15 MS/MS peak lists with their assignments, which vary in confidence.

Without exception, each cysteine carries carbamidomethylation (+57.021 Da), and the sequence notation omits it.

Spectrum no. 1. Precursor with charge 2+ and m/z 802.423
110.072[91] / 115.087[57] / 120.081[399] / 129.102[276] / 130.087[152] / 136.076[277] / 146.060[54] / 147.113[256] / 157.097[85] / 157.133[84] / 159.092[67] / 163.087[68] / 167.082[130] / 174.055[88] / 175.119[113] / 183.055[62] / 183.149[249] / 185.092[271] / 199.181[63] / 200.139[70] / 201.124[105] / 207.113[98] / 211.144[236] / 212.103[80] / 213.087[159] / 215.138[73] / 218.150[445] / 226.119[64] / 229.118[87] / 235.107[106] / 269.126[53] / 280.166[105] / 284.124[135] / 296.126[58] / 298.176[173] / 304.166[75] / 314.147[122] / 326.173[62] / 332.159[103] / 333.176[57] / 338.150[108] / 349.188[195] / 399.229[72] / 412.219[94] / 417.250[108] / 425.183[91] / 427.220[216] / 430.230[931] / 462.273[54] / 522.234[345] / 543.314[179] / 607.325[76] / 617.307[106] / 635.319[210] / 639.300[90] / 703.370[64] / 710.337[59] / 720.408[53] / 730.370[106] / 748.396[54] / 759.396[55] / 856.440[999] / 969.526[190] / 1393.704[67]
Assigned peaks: 147.113 y1 | 218.150 y2 | 333.176 y3 | 430.230 y4 | 543.314 y5 | 759.396 y7 | 856.440 y8 | 969.526 y9 | 1393.704 y12 | 211.144 b2 | 298.176 b3 | 635.319 b5 | 748.396 b6 | 129.102 y1-H2O | 130.087 y1-NH3 | 200.139 y2-H2O | 201.124 y2-NH3 | 412.219 y4-H2O | 280.166 b3-H2O | 617.307 b5-H2O | 183.149 a2 | 607.325 a5 | 720.408 a6 | 157.097 internal PS-CO | 167.082 internal PS-H2O | 185.092 internal PS | 207.113 internal SF-CO | 213.087 internal PD | 235.107 internal SF | 284.124 internal PDA | 304.166 internal W[Trp->Kynurenin]L | 314.147 internal PSF-H2O | 326.173 internal LPD | 332.159 internal PSF | 338.150 internal FW[Trp->Kynurenin] | 425.183 internal SFW[Trp->Kynurenin] | 427.220 internal LPSE | 522.234 internal PSFW[Trp->Kynurenin] | 639.300 internal PSELPD | 120.081 immonium F | 159.092 immonium W
Top hit: LPSFW[Trp->Kynurenin]LPSELPDAK (confidence 90%)
Bond coverage: 10 of 13

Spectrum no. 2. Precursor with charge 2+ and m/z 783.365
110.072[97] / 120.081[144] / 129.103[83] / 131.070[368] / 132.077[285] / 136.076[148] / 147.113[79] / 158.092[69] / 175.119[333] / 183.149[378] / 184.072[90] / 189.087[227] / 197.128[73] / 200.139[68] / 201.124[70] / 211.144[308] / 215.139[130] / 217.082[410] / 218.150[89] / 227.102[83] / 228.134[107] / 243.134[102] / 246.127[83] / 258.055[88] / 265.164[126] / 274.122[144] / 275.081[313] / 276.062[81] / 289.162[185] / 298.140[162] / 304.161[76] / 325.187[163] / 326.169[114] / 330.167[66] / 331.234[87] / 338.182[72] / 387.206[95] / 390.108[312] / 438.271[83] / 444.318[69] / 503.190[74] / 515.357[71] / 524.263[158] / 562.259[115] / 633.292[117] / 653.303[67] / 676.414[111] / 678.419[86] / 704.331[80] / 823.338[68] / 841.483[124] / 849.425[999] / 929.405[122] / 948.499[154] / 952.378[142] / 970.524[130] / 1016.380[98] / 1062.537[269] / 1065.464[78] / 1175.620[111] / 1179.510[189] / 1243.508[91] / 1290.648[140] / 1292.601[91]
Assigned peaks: 175.119 y1 | 338.182 y2 | 524.263 y3 | 653.303 y4 | 849.425 y6 | 948.499 y7 | 1062.537 y8 | 1175.620 y9 | 1290.648 y10 | 275.081 b2 | 390.108 b3 | 503.190 b4 | 158.092 y1-NH3 | 258.055 b2-NH3 | 326.169 internal PVE | 136.076 immonium Y
Top hit: NCDLNVPVEWYR picked at isotope +1 (confidence 99%)
Bond coverage: 9 of 11

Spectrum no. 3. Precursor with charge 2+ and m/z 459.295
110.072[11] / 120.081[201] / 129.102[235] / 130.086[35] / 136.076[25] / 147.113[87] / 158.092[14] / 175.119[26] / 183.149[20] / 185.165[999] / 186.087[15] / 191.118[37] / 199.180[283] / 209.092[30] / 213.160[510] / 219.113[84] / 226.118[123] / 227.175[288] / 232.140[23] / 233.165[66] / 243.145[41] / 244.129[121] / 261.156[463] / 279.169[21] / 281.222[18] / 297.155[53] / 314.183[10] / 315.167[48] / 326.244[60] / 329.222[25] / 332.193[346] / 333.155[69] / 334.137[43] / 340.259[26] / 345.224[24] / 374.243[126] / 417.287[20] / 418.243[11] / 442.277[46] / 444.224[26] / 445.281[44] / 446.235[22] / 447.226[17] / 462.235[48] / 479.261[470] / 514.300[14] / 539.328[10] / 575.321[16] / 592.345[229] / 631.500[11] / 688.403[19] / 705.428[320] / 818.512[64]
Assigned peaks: 147.113 y1 | 261.156 y2 | 332.193 y3 | 479.261 y4 | 592.345 y5 | 705.428 y6 | 818.512 y7 | 213.160 b2 | 326.244 b3 | 129.102 y1-H2O | 130.086 y1-NH3 | 243.145 y2-H2O | 244.129 y2-NH3 | 314.183 y3-H2O | 315.167 y3-NH3 | 462.235 y4-NH3 | 575.321 y5-NH3 | 688.403 y6-NH3 | 185.165 a2 | 158.092 internal AN-CO | 186.087 internal AN | 191.118 internal FA-CO | 199.180 internal LL-CO | 219.113 internal FA | 227.175 internal LL | 333.155 internal FAN | 340.259 internal LLI | 374.243 internal LIF | 445.281 internal LIFA | 120.081 immonium F
Top hit: VLLIFANK (confidence 99%)
Bond coverage: 7 of 7
Protein's organism: Spodoptera frugiperda

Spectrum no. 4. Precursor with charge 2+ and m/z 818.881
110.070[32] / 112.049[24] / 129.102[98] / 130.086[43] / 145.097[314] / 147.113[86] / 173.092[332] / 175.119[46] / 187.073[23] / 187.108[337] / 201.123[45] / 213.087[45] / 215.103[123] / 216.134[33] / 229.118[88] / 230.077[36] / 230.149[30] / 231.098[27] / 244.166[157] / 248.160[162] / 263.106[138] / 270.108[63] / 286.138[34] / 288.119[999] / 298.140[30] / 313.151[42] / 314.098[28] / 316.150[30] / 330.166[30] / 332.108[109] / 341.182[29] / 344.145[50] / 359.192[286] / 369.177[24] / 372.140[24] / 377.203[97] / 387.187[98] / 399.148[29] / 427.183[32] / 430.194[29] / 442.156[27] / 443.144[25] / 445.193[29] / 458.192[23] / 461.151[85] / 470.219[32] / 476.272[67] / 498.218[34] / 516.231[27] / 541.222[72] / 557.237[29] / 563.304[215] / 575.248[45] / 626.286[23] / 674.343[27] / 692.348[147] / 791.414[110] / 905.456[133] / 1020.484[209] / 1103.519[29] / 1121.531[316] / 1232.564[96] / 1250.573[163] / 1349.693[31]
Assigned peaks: 147.113 y1 | 248.160 y2 | 377.203 y3 | 476.272 y4 | 563.304 y5 | 692.348 y6 | 791.414 y7 | 905.456 y8 | 1020.484 y9 | 1121.531 y10 | 1250.573 y11 | 173.092 b2 | 288.119 b3 | 387.187 b4 | 516.231 b5 | 129.102 y1-H2O | 130.086 y1-NH3 | 230.149 y2-H2O | 359.192 y3-H2O | 1103.519 y10-H2O | 1232.564 y11-H2O | 270.108 b3-H2O | 369.177 b4-H2O | 498.218 b5-H2O | 145.097 a2 | 187.073 internal AD | 187.108 internal SV | 201.123 internal VE-CO | 213.087 internal ET-H2O | 215.103 internal DV | 229.118 internal VE | 230.077 internal N[Deamidated]N | 231.098 internal ET | 286.138 internal ADV | 298.140 internal VES-H2O | 316.150 internal VES | 330.166 internal VET | 344.145 internal DVE | 430.194 internal TN[Deamidated]NV | 445.193 internal DVET
Top hit: TADVETN[Deamidated]NVESVETK (confidence 98%)
Bond coverage: 13 of 14

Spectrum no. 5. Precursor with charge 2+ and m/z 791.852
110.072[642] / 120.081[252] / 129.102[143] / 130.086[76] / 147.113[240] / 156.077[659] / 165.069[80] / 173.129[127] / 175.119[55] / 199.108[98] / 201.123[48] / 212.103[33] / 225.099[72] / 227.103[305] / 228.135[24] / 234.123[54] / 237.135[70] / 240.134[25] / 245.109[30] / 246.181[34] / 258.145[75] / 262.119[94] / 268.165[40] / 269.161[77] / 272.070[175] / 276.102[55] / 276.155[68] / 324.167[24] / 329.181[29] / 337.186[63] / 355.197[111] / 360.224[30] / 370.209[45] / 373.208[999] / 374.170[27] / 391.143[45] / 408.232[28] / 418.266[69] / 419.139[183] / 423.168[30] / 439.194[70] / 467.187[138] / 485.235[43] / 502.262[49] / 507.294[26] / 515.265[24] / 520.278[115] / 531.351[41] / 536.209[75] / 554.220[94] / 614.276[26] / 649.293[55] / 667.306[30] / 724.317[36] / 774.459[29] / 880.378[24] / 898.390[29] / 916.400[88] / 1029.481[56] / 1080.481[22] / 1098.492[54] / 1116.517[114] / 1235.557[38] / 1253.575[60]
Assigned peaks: 156.077 y1 | 269.161 y2 | 370.209 y3 | 485.235 y4 | 614.276 y5 | 916.400 y9 | 1029.481 y10 | 1116.517 y11 | 1253.575 y12 | 467.187 b4 | 554.220 b5 | 667.306 b6 | 898.390 b9 | 1235.557 y12-H2O | 536.209 b5-H2O | 649.293 b6-H2O | 880.378 b9-H2O | 439.194 a4 | 240.134 internal SLG-H2O | 258.145 internal SLG | 324.167 internal VHS | 110.072 immonium H
Top hit: DDVHSLGSSAEDTLH (confidence 99%)
Bond coverage: 10 of 14

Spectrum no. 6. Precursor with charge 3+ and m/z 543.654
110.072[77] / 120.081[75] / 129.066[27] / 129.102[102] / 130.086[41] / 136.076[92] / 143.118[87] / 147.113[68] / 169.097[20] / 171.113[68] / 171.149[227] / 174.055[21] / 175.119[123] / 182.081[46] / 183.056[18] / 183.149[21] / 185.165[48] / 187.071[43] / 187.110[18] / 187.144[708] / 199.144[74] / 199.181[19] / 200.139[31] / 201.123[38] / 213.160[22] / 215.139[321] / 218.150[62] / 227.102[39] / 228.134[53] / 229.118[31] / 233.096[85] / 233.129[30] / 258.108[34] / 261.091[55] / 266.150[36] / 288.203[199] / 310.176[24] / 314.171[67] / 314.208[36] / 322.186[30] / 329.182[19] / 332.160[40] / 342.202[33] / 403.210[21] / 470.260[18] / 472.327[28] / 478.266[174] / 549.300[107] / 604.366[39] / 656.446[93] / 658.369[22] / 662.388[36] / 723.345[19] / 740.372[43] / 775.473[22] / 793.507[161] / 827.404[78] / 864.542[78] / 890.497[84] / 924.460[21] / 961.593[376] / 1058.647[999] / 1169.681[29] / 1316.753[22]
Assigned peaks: 175.119 y1 | 288.203 y2 | 472.327 y4 | 656.446 y6 | 793.507 y7 | 864.542 y8 | 961.593 y9 | 1058.647 y10 | 215.139 b2 | 314.208 b3 | 1169.681 y11-H2O | 187.144 a2 | 129.066 internal AG | 143.118 internal VA-CO | 169.097 internal PA | 171.113 internal VA | 185.165 internal LV-CO | 187.071 internal GE | 213.160 internal LV | 227.102 internal EP | 228.134 internal VAG | 258.108 internal AGE | 266.150 internal PPA | 322.186 internal AHL | 403.210 internal PPAH | 110.072 immonium H
Top hit: TLVAGEPPAHLAALLR (confidence 99%)
Bond coverage: 10 of 15

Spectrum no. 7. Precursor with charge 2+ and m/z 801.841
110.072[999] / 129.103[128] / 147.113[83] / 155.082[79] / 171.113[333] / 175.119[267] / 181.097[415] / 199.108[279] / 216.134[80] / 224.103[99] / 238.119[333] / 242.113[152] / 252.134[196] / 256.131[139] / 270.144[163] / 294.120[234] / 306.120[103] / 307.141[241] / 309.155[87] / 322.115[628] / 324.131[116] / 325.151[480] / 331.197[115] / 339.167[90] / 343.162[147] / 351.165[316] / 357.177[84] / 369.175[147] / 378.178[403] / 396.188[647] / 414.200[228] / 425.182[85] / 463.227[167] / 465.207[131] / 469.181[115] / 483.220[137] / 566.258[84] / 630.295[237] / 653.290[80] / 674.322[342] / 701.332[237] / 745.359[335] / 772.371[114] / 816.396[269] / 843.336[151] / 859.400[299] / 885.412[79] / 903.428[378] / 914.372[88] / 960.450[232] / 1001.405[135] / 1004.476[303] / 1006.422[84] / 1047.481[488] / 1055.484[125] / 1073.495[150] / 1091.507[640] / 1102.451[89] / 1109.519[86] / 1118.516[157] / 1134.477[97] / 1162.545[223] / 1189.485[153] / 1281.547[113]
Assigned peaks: 175.119 y1 | 843.336 y8 | 914.372 y9 | 1001.405 y10 | 1102.451 y11 | 1189.485 y12 | 242.113 b3 | 343.162 b4 | 414.200 b5 | 674.322 y7-H3PO4 | 745.359 y8-H3PO4 | 816.396 y9-H3PO4 | 903.428 y10-H3PO4 | 1004.476 y11-H3PO4 | 1091.507 y12-H3PO4 | 1162.545 y13-H3PO4 | 224.103 b3-H2O | 325.151 b4-H2O | 396.188 b5-H2O | 483.220 b6-H2O | 238.119 internal GPT-H2O | 252.134 internal PTA-H2O | 256.131 internal GPT | 270.144 internal PTA | 357.177 internal PTAS
Top hit: SGPTASTSAAGS[Phospho]ANTSR (confidence 50%); or SGPTASTSAAGSANTS[Phospho]R (confidence 40%); or SGPTASTSAAGSANT[Phospho]SR (confidence 5%)
The fragments leave the site open.
Protein's organism: Spodoptera frugiperda

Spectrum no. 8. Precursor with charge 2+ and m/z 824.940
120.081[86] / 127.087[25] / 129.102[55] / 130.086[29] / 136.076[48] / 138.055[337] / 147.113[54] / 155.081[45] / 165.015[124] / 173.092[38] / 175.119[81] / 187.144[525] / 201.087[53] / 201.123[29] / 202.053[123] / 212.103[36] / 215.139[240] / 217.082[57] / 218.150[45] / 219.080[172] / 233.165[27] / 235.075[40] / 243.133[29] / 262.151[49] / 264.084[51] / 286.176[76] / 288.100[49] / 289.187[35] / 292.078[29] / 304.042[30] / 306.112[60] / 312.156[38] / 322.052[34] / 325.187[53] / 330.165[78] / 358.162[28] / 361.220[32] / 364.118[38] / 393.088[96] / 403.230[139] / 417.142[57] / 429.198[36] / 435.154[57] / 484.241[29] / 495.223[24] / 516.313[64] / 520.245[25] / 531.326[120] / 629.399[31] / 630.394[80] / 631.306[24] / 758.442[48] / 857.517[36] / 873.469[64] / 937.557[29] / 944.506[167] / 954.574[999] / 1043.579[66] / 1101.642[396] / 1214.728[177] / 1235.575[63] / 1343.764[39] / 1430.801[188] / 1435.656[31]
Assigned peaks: 175.119 y1 | 262.151 y2 | 361.220 y3 | 531.326 y5 | 630.394 y6 | 857.517 y8 | 954.574 y9 | 1101.642 y10 | 1214.728 y11 | 1343.764 y12 | 1430.801 y13 | 219.080 b2 | 306.112 b3 | 435.154 b4 | 155.081 b2-CH4SO | 288.100 b3-H2O | 417.142 b4-H2O | 484.241 b5-CH4SO | 631.306 b6-CH4SO | 212.103 internal PN | 215.139 internal EL-CO | 217.082 internal SE | 235.075 internal M[Oxidation]S | 243.133 internal EL | 312.156 internal SEL-H2O | 325.187 internal PNL | 330.165 internal SEL | 364.118 internal M[Oxidation]SE | 120.081 immonium F
Top hit: AM[Oxidation]SELFPNLVGLVSR (confidence 99%)
Bond coverage: 11 of 14

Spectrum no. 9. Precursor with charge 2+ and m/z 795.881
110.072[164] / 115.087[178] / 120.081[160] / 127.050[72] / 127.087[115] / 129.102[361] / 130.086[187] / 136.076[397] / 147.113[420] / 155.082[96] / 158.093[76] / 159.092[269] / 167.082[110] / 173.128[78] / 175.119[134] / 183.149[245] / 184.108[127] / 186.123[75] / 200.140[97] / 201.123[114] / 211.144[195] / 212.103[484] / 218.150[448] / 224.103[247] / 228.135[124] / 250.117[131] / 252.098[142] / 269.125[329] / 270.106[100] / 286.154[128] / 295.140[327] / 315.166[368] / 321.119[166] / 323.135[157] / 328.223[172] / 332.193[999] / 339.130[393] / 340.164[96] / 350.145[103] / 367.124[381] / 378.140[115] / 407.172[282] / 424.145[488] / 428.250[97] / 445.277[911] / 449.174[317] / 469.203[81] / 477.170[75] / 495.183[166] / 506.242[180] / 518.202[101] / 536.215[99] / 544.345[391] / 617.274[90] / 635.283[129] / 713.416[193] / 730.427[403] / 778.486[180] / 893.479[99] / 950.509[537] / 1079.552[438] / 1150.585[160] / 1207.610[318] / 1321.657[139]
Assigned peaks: 147.113 y1 | 218.150 y2 | 332.193 y3 | 445.277 y4 | 544.345 y5 | 730.427 y6 | 950.509 y8 | 1079.552 y9 | 1150.585 y10 | 1207.610 y11 | 1321.657 y12 | 270.106 b3 | 129.102 y1-H2O | 130.086 y1-NH3 | 200.140 y2-H2O | 201.123 y2-NH3 | 315.166 y3-NH3 | 428.250 y4-NH3 | 252.098 b3-H2O | 367.124 b4-NH3 | 424.145 b5-NH3 | 495.183 b6-NH3 | 127.087 internal GP-CO | 155.082 internal GP | 184.108 internal PN-CO | 212.103 internal PN | 228.135 internal IN | 269.125 internal GPN | 286.154 internal WV | 340.164 internal PNGA | 407.172 internal GYW | 469.203 internal PNGAE | 506.242 internal GYWV | 536.215 internal EGYW | 136.076 immonium Y | 159.092 immonium W
Top hit: N[Deamidated]GPNGAEGYWVINAK (confidence 65%); or NGPN[Deamidated]GAEGYWVINAK (confidence 10%)
The fragments leave the site open.

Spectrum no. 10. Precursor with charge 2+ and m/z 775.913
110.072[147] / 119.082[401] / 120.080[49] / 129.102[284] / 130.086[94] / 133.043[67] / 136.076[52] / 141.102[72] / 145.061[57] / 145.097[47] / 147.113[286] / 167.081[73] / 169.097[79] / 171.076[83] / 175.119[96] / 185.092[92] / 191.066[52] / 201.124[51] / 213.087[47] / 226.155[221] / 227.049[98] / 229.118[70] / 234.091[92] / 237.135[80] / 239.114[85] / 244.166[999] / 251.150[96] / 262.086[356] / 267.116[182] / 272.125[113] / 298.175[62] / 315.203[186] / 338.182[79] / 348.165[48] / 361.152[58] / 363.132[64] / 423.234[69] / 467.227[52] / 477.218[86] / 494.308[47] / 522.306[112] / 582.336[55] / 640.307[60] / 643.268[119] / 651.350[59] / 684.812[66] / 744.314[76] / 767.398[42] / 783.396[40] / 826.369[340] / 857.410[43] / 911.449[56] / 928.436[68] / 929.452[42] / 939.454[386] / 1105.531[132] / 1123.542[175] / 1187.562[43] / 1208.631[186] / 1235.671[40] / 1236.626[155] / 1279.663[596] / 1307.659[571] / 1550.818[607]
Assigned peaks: 147.113 y1 | 244.166 y2 | 315.203 y3 | 640.307 b5 | 826.369 b7 | 939.454 b8 | 1123.542 b10 | 1236.626 b11 | 1307.659 b12 | 129.102 y1-H2O | 130.086 y1-NH3 | 226.155 y2-H2O | 298.175 y3-NH3 | 1105.531 b10-H2O | 1208.631 a11 | 1279.663 a12 | 767.398 precursor-NH3^2+ | 1550.818 precursor
Top hit: REPQEGELPSLAPK (confidence 99%)
Bond coverage: 7 of 13

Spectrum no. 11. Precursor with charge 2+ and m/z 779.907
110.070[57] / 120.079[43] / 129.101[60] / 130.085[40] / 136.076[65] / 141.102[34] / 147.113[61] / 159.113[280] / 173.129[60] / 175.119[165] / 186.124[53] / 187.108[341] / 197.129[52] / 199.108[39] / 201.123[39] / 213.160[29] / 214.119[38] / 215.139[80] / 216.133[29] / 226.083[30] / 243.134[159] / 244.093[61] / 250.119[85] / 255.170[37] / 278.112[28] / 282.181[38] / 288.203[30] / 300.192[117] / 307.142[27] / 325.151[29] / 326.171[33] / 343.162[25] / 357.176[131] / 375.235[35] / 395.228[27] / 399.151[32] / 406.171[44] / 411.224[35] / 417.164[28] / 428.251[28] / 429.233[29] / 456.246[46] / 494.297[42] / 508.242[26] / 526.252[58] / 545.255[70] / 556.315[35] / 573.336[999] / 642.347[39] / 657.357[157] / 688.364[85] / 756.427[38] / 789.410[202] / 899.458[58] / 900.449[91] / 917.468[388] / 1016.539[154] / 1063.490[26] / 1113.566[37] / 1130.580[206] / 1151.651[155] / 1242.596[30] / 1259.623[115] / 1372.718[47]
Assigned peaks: 175.119 y1 | 288.203 y2 | 375.235 y3 | 573.336 y5 | 688.364 y6 | 789.410 y7 | 917.468 y8 | 1016.539 y9 | 1130.580 y10 | 1259.623 y11 | 1372.718 y12 | 187.108 b2 | 300.192 b3 | 429.233 b4 | 642.347 b6 | 899.458 y8-H2O | 900.449 y8-NH3 | 1242.596 y11-NH3 | 282.181 b3-H2O | 411.224 b4-H2O | 526.252 b5-NH3 | 159.113 a2 | 173.129 internal SL-CO | 186.124 internal NV-CO | 199.108 internal PT | 201.123 internal SL | 213.160 internal VL | 214.119 internal NV | 215.139 internal LE-CO | 226.083 internal EN-H2O | 243.134 internal LE | 244.093 internal EN | 325.151 internal ENV-H2O | 343.162 internal ENV | 357.176 internal LEN | 456.246 internal VLEN
Top hit: SVLENVQTDPTSLR (confidence 99%)
Bond coverage: 11 of 13

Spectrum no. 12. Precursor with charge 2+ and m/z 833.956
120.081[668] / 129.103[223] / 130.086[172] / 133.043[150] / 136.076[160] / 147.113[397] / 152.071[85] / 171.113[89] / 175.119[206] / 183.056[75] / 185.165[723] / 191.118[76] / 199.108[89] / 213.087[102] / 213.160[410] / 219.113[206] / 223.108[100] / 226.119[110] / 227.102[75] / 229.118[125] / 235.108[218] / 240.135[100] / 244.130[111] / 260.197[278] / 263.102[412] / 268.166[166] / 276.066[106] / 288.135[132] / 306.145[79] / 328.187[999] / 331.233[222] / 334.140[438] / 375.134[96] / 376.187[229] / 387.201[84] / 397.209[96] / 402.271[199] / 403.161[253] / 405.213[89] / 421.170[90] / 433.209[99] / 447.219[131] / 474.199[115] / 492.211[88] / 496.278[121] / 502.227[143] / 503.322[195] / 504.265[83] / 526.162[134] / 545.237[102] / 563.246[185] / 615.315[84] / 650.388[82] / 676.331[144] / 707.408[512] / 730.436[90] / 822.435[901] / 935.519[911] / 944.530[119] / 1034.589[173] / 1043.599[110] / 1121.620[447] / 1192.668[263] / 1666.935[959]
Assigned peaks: 147.113 y1 | 260.197 y2 | 331.233 y3 | 402.271 y4 | 503.322 y5 | 650.388 y6 | 707.408 y7 | 822.435 y8 | 935.519 y9 | 1034.589 y10 | 1121.620 y11 | 1192.668 y12 | 213.160 b2 | 328.187 b3 | 129.103 y1-H2O | 130.086 y1-NH3 | 615.315 b6-H2O | 185.165 a2 | 191.118 internal FA-CO | 219.113 internal FA | 226.119 internal TAA-H2O | 229.118 internal LD | 235.108 internal DF-CO | 244.130 internal TAA | 263.102 internal DF | 288.135 internal FAS-H2O | 306.145 internal FAS | 334.140 internal DFA | 376.187 internal LDF | 405.213 internal FASV | 421.170 internal DFAS | 433.209 internal LN[Deamidated]GF | 120.081 immonium F
Top hit: VLDFASVLN[Deamidated]GFTAALK (confidence 99%)
Bond coverage: 14 of 15

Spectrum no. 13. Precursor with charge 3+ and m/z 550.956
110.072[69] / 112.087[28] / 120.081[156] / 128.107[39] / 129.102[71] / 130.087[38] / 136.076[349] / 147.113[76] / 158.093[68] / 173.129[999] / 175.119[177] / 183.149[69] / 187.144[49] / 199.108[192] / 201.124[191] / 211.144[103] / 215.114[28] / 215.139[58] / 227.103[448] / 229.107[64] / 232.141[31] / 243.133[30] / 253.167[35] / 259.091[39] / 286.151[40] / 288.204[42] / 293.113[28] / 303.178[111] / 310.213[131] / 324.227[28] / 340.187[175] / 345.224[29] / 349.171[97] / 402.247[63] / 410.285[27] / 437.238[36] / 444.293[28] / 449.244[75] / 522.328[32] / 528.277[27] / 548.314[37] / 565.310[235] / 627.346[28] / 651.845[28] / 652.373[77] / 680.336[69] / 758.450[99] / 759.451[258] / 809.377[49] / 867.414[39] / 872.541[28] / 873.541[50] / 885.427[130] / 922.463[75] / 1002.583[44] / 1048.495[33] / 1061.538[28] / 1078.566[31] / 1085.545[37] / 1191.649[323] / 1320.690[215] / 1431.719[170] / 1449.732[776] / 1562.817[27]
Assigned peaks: 175.119 y1 | 232.141 y2 | 303.178 y3 | 402.247 y4 | 565.310 y5 | 680.336 y6 | 809.377 y7 | 922.463 y8 | 1078.566 y9 | 1191.649 y10 | 1320.690 y11 | 1449.732 y12 | 1562.817 y13 | 201.124 b2 | 1085.545 b9 | 158.093 y1-NH3 | 215.114 y2-NH3 | 286.151 y3-NH3 | 1061.538 y9-NH3 | 651.845 y11-H2O^2+ | 1431.719 y12-H2O | 173.129 a2 | 215.139 internal LE-CO | 243.133 internal LE | 259.091 internal EE | 528.277 internal EELR | 112.087 immonium R-NH3 | 136.076 immonium Y
Top hit: SLEELRLEDYVAGR picked at isotope +1 (confidence 99%)
Bond coverage: 13 of 13

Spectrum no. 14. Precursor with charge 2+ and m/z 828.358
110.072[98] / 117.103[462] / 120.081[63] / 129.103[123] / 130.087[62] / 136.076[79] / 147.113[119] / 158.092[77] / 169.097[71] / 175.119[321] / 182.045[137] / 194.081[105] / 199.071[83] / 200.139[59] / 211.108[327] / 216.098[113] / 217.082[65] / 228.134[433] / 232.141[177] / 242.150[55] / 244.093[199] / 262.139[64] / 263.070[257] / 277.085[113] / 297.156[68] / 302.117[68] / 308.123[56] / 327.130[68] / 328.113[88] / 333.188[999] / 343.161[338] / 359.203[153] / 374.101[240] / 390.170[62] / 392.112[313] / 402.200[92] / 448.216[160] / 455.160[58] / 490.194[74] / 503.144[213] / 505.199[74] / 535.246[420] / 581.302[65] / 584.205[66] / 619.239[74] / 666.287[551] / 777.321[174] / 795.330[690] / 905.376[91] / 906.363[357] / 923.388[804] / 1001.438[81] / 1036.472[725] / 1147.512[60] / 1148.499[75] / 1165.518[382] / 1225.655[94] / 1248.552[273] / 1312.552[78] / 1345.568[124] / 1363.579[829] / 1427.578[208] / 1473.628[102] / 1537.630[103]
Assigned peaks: 175.119 y1 | 232.141 y2 | 333.188 y3 | 448.216 y4 | 535.246 y5 | 666.287 y6 | 795.330 y7 | 923.388 y8 | 1036.472 y9 | 1165.518 y10 | 1312.552 y11 | 1427.578 y12 | 228.134 b2 | 343.161 b3 | 490.194 b4 | 619.239 b5 | 158.092 y1-NH3 | 777.321 y7-H2O | 905.376 y8-H2O | 906.363 y8-NH3 | 1147.512 y10-H2O | 1148.499 y10-NH3 | 1248.552 y11-CH4SO | 1363.579 y12-CH4SO | 1537.630 y13-H2O | 211.108 b2-NH3 | 200.139 a2 | 199.071 internal DT-H2O | 216.098 internal QD-CO | 217.082 internal DT | 242.150 internal LQ | 244.093 internal QD | 263.070 internal DM[Oxidation] | 277.085 internal M[Oxidation]E | 374.101 internal DM[Oxidation]E-H2O | 390.170 internal M[Oxidation]EL | 392.112 internal DM[Oxidation]E | 505.199 internal DM[Oxidation]EL
Top hit: VQDM[Oxidation]ELQEMSDTGR picked at isotope +1 (confidence 99%)
Bond coverage: 12 of 13

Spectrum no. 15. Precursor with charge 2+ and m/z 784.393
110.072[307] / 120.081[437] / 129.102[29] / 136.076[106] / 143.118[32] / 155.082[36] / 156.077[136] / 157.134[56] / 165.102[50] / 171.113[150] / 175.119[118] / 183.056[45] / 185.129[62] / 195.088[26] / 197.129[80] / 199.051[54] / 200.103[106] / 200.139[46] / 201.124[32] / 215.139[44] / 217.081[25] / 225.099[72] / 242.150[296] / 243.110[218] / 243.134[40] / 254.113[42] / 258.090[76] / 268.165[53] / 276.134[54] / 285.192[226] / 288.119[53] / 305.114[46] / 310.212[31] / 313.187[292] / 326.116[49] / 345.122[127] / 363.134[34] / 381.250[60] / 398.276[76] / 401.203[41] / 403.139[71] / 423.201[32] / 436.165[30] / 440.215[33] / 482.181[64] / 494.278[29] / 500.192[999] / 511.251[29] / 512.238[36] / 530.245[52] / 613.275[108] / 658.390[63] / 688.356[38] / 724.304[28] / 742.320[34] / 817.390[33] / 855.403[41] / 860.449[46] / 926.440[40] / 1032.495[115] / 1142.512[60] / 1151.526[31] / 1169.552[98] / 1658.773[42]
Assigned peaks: 156.077 y1 | 243.110 y2 | 403.139 y3 | 500.192 y4 | 613.275 y5 | 742.320 y6 | 855.403 y7 | 926.440 y8 | 1142.512 y10 | 171.113 b2 | 242.150 b3 | 313.187 b4 | 225.099 y2-H2O | 482.181 y4-H2O | 724.304 y6-H2O | 143.118 a2 | 285.192 a4 | 157.134 internal AI-CO | 185.129 internal AI | 200.103 internal GAA | 201.124 internal IS | 215.139 internal LE-CO | 217.081 internal SE | 243.134 internal LE | 258.090 internal PC | 288.119 internal SEA | 345.122 internal PCS | 401.203 internal AISE | 110.072 immonium H
Top hit: LGAAISEALEIPCSH (confidence 99%)
Bond coverage: 12 of 14

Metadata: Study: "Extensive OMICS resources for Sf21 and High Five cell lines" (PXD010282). The study's record names Spodoptera frugiperda and Trichoplusia ni. Protease used: trypsin. Fragment m/z values are singly charged equivalents where a charge could be assigned, and as recorded otherwise.